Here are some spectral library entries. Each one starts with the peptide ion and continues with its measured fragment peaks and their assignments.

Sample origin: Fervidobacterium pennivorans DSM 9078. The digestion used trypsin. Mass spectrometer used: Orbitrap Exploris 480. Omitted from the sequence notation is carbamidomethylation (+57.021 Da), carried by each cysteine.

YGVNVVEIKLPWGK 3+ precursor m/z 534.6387
> 136.076  100 immonium Y
> 159.091  92 immonium W
> 129.102  79 y1-H2O
> 832.397  65
> 186.124  32 y2-H2O
> 487.268  30 y4
> 143.118  29
> 226.552  26
> 171.113  24
> 147.113  23 y1
> 333.193  19
> 157.133  18
> 970.583  17 y8
> 659.815  16
> 1132.535  15
> 130.086  15 y1-NH3
> 214.119  15
> 271.140  15 int GVN
> 130.065  14
> 1069.644  14 y9
> 221.091  13 b2
> 141.102  13
> 882.473  13
> 1017.511  13
> 185.128  13
> 569.315  12
> 744.863  12
> 566.775  11
> 175.119  11
> 477.264  10
> 600.347  10 y5
> 620.319  10
> 120.081  9
> 204.135  9 y2
> 302.113  9
> 728.444  8 y6
> 283.141  8
> 841.533  8 y7
> 441.742  8
> 753.437  8
> 303.212  8
> 488.265  7
> 651.306  7
> 682.400  7 y12-H2O(2+)
> 272.176  6
> 313.187  6 int VNV
> 472.220  6
> 229.118  6
> 500.215  6
> 285.087  6
> 170.060  6
> 370.208  6 int GVNV
> 342.209  6
> 199.107  6
> 132.081  6
> 157.097  5
> 986.437  5
> 953.536  5 y8-NH3
> 793.353  5
> 470.203  5
> 377.223  5
> 147.044  5
> 193.097  5 a2
> 416.703  5
Chance of being right: 0.99

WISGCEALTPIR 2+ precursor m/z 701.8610
> 1103.550  100 y10
> 272.175  67 a2
> 255.149  23
> 159.091  21 immonium W
> 1016.517  19 y9
> 129.102  13
> 385.255  12 y3
> 670.424  11 y6
> 1216.635  11 y11
> 200.142  10
> 130.065  10
> 175.119  9 y1
> 300.170  8 b2
> 136.076  8
> 799.466  8 y7
> 486.306  8 y4
> 187.086  8
> 170.060  7
> 599.386  6 y5
> 959.499  6 y8
> 227.154  6
> 226.542  6
> 368.229  5 y3-NH3
> 1064.572  4
> 147.112  4
> 120.081  4
> 283.144  4
> 132.080  3
> 637.300  3
> 141.102  3
> 133.043  3 immonium C(cam)
> 684.347  3
> 1085.542  3 y10-H2O
> 1059.526  3
> 262.086  3
> 370.174  2
> 352.166  2
> 210.127  2
> 213.086  2
> 324.170  2
> 198.128  2
> 387.270  2
> 305.092  2 int SGC
> 201.123  2 int IS
> 609.302  2
> 226.574  2
> 505.166  2
> 493.207  2
> 425.144  2
> 695.369  2
> 387.201  2 b3
> 1012.541  2
> 391.243  2
> 312.155  1
> 693.361  1
> 143.118  1
> 228.132  1
> 130.084  1
> 183.149  1
> 510.239  1
> 249.159  1
> 226.119  1
> 532.788  1
> 474.234  1
Chance of being right: 0.99

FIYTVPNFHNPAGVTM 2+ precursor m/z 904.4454
> 233.165  100 a2
> 261.160  76 b2
> 1184.551  72 y11
> 610.273  64 int PNFHN
> 120.081  57 immonium F
> 136.076  46 immonium Y
> 507.260  46 b4-H2O
> 251.106  38 y2
> 934.453  38
> 226.545  27
> 247.108  24 int YT-H2O
> 346.176  22
> 1178.676  21
> 835.385  19
> 1242.606  17
> 424.222  17 b3
> 1177.678  16
> 525.272  16 b4
> 150.058  15 y1
> 129.102  15
> 973.452  15 y9
> 360.188  15
> 575.286  14 y6
> 593.246  14
> 778.363  13
> 1035.496  13
> 496.229  13 int PNFH
> 265.119  13 int YT
> 606.331  13 b5-H2O
> 955.479  13
> 1141.556  12
> 213.159  12
> 1355.689  11
> 173.128  11 int TV-CO
> 344.199  11
> 1017.492  11
> 247.144  11
> 330.182  10
> 183.149  10
> 201.123  10 int TV
> 468.236  10
> 175.119  10
> 211.144  10
> 147.113  9
> 1167.521  9 y11-NH3
> 709.341  9
> 582.279  9
> 456.258  9
> 169.133  9
> 1175.427  8
> 1565.823  8
> 237.124  8 int YT-CO
> 565.249  8
> 906.453  8
> 325.188  8 int PAGV
> 826.384  8 y8
> 1239.419  8
> 375.241  7
> 217.137  7
> 689.324  7 y7
> 810.392  7
> 493.244  7
> 1198.577  7
> 443.272  7
Chance of being right: 0.99